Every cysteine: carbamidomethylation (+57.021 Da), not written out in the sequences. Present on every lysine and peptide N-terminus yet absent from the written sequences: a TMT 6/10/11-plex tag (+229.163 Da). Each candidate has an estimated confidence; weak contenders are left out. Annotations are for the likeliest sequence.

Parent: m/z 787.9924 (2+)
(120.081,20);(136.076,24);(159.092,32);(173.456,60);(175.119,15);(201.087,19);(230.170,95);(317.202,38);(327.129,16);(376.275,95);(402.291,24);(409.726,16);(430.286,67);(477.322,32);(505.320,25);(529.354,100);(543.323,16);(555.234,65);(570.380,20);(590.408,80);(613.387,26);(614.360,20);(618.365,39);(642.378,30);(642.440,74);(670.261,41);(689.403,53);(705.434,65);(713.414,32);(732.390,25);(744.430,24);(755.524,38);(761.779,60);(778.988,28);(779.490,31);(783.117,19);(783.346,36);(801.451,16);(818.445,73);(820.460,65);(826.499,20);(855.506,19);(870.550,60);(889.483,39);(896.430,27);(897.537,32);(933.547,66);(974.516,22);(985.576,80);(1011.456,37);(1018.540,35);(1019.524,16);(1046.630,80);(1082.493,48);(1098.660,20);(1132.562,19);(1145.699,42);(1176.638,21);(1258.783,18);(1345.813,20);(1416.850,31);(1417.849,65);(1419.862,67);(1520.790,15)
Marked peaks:
y1: 376.275
y2: 477.322
y3: 590.408
y4: 705.434
y5: 820.460
y6: 933.547
y7: 1046.630
y8: 1145.699
y9: 1258.783
b1: 317.202
b2: 430.286
b3: 529.354
b4: 642.440
b5: 755.524
b6: 870.550
b7: 985.576
b8: 1098.660
a2: 402.291
precursor-H2O²⁺: 778.988
whole tag: 230.170
precursor-H2O²⁺ M+1: 779.490
ID: SLVLLDDLTK
Chance of being right: 99%
Monoisotopic mass: 1573.9697 Da | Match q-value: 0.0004 | Protein: Cilia- and flagella-associated protein 54 (CFAP54, Q96N23) | Residues: 2482-2491 | Measured neutral mass: 1573.970 Da | Order taken from the database: none

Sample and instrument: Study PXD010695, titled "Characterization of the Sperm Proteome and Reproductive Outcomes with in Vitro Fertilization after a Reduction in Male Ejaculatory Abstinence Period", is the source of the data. The biological source of the sample is Homo sapiens. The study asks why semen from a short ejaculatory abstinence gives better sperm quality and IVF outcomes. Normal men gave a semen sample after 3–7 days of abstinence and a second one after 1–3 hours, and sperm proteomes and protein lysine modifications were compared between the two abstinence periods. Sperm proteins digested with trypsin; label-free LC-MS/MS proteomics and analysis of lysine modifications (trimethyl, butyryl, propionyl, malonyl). Conditions of this sample: material: sperm from semen; clinical group: normal. Cleaved with trypsin. Fragmentation: HCD; instrument: Orbitrap Fusion.